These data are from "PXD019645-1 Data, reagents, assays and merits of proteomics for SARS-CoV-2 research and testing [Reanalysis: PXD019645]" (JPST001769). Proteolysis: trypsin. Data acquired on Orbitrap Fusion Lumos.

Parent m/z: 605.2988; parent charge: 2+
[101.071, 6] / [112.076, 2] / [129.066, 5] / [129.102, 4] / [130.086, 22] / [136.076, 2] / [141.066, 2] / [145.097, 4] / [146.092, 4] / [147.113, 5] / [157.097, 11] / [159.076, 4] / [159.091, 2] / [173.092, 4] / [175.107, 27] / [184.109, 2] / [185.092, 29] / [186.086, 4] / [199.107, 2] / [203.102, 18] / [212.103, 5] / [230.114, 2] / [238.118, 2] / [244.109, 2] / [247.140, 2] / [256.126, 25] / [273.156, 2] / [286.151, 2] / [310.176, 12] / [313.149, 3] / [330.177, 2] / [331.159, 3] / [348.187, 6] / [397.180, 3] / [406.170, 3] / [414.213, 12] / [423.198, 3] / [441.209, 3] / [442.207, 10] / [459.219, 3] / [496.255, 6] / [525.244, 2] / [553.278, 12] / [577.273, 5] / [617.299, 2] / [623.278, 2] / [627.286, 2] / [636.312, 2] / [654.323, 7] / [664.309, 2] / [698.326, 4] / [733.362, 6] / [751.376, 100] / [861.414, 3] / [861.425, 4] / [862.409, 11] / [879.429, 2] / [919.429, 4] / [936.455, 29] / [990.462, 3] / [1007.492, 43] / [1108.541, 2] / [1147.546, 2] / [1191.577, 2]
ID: TTAGQPTGWYK - 0.99
Modified residues: none
Elemental formula: C55H80N14O17
Calculated mass: 1208.5826 Da
Precursor mass error: +0.4 ppm
Share of listed intensity explained: 84%
Bond coverage: 10 of 10
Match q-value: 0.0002
Order not shown by the fragments: none
Assigned peaks:
[101.071, 6] = Imm-Q / [112.076, 2] = ? / [129.066, 5] = internal AG / [129.102, 4] = y1-18 / [130.086, 22] = y1-17 / [136.076, 2] = Imm-Y / [141.066, 2] = internal TG-18 / [145.097, 4] = internal TA-28 / [146.092, 4] = ? / [147.113, 5] = y1 / [157.097, 11] = ? / [159.076, 4] = internal TG / [159.091, 2] = Imm-W / [173.092, 4] = internal TA / [175.107, 27] = a2 / [184.109, 2] = ? / [185.092, 29] = b2-18 / [186.086, 4] = internal GQ / [199.107, 2] = internal PT / [203.102, 18] = b2 / [212.103, 5] = internal TAG-18 / [230.114, 2] = internal TAG / [238.118, 2] = ? / [244.109, 2] = internal GW / [247.140, 2] = ? / [256.126, 25] = b3-18 / [273.156, 2] = ? / [286.151, 2] = ? / [310.176, 12] = y2 / [313.149, 3] = b4-18 / [330.177, 2] = ? / [331.159, 3] = b4 / [348.187, 6] = ? / [397.180, 3] = ? / [406.170, 3] = ? / [414.213, 12] = ? / [423.198, 3] = ? / [441.209, 3] = b5-18 / [442.207, 10] = internal PTGW / [459.219, 3] = b5 / [496.255, 6] = y3 / [525.244, 2] = ? / [553.278, 12] = y4 / [577.273, 5] = ? / [617.299, 2] = ? / [623.278, 2] = ? / [627.286, 2] = ? / [636.312, 2] = y5-18 / [654.323, 7] = y5 / [664.309, 2] = ? / [698.326, 4] = ? / [733.362, 6] = y6-18 / [751.376, 100] = y6 / [861.414, 3] = ? / [861.425, 4] = y7-18 / [862.409, 11] = y7-17 / [879.429, 2] = y7 / [919.429, 4] = y8-17 / [936.455, 29] = y8 / [990.462, 3] = y9-17 / [1007.492, 43] = y9 / [1108.541, 2] = y10 / [1147.546, 2] = ? / [1191.577, 2] = ?